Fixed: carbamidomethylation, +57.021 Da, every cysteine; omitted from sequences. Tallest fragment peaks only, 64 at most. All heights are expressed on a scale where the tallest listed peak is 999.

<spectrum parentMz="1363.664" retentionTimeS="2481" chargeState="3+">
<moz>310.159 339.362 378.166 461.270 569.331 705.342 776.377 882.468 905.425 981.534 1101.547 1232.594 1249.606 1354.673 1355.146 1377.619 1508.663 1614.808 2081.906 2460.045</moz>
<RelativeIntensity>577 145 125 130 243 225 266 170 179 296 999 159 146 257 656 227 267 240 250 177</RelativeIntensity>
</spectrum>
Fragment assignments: 461.27 (y(5)), 705.34 (y(7)), 776.38 (y(8)), 905.43 (y(9)), 1101.55 (y(11)), 1377.62 (y(13)), 1508.66 (y(14)), 569.33 (b(5)), 882.47 (b(8)), 981.53 (b(9))
Top candidate: IEVQVGQQVNAGDTLVILESMK[+226.0776]MEM[+15.9949]PVEAEDGGTVK isolated at M+2
ID confidence: long shot
Not ruled out: IEVQVGQQVNAGDTLVILESMK[+226.0776]M[+15.9949]EMPVEAEDGGTVK isolated at M+2 - long shot
Measured neutral mass: 4087.970 Da (M+2 peak)

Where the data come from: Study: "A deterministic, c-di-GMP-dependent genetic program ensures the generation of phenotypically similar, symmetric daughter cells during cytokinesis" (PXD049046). The sample material stems from Myxococcus xanthus. Conditions of this sample: material: cells; treatment: biotin 100 µM and cephalexin 35 µg/ml; time: 4 h; medium: 1% CTT liquid medium; extract: streptavidin enrichment of biotinylated proteins, on-bead tryptic digest. Proteins were digested with trypsin. How were the spectra acquired? On Orbitrap Exploris 480, using HCD.